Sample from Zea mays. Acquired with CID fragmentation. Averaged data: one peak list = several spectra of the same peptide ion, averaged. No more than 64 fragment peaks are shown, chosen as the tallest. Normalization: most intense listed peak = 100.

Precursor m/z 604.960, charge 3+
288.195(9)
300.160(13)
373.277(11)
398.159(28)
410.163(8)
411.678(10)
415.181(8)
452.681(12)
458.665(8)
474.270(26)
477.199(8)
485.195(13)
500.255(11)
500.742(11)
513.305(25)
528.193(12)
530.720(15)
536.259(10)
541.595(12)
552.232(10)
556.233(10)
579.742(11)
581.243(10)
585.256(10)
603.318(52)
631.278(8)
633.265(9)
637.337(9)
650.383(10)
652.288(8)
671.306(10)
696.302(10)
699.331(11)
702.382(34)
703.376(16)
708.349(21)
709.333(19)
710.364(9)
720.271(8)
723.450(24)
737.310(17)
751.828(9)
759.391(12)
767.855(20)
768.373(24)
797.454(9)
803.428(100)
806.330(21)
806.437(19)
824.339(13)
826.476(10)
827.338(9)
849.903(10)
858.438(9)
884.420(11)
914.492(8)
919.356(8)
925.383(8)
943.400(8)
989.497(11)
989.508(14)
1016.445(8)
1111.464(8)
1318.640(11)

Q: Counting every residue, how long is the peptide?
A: The peptide is 17 residues long.

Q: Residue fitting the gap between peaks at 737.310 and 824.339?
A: The spacing of 87.029 matches serine (S), whose residue mass is 87.032.

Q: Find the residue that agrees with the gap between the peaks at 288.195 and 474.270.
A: The residue matching the gap of 186.075 is tryptophan (W), residue mass 186.079.

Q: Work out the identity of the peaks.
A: 288.195 is y2, 398.159 is b5, 474.270 is y3, 477.199 is b6-H2O, 552.232 is b7, 603.318 is y4, 699.331 is y12-H2O^2, 702.382 is y5, 703.376 is y5 isotope, 708.349 is y12^2, 720.271 is b9-NH3, 737.310 is b9, 803.428 is y6, 806.330 is b10-H2O, 824.339 is b10, 989.508 is y7, 1111.464 is b12, 1318.640 is y11

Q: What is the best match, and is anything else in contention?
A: {"N(deam)GPGAPGGQSWTVEWLR": "confident"}

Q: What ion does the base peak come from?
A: The m/z 803.428 peak is y6, meaning the last 6 residues (TVEWLR), charge 1+.

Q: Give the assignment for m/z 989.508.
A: It is y7 at m/z 989.508: the last 7 residues (WTVEWLR), charge 1+.

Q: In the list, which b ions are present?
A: b5, b7, b9, b10 and b12.